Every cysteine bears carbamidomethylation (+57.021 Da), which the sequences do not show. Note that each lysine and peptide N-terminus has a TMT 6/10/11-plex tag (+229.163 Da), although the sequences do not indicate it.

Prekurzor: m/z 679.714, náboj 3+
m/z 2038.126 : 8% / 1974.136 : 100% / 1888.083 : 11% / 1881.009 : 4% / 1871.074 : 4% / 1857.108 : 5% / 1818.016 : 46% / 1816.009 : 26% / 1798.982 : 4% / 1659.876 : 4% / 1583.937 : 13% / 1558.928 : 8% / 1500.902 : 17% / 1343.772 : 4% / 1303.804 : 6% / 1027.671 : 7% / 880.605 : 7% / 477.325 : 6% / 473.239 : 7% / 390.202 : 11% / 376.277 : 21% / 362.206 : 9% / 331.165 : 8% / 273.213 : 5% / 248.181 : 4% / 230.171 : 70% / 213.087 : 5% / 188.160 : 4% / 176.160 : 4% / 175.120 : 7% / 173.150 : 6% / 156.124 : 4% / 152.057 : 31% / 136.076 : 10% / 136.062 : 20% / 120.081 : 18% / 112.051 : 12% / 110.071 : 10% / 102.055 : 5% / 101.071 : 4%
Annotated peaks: y1 at 376.277 | y3 at 880.605 | y4 at 1027.671 | y8 at 1500.902 | b1 at 390.202 | y9-CH4SO at 1583.937 | b2-CH4SO at 473.239 | a1 at 362.206 | imm. Q at 101.071 | imm. F at 120.081 | intact tag at 230.171
Peptide call: CM[Oxidation]PTFQFFKK (confident, 99%)
Modified residues: oxidation on M2 | Formula: C87[13C]12H152N17[15N]3O21S2 | From protein: Thioredoxin (TXN, P10599) | Residues: 73-82 | Precursor neutral mass: 2036.120 Da

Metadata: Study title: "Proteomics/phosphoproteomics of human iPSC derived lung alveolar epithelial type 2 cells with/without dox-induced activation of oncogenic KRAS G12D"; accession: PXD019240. The analysed material came from Homo sapiens. Experimental condition: strain: iPSC line with NKX2-1 GFP and SFTPC tdTomato reporters; material: iPSC-derived alveolar epithelial type 2 cells; genotype: doxycycline-inducible KRAS G12D in AAVS1; extract: phosphopeptide enrichment; tmt mix: doxycycline vs vehicle. For digestion, trypsin was used. Spectra from Q Exactive HF-X. Multiply charged fragments may be listed at their singly charged m/z, since the data were charge-deconvoluted.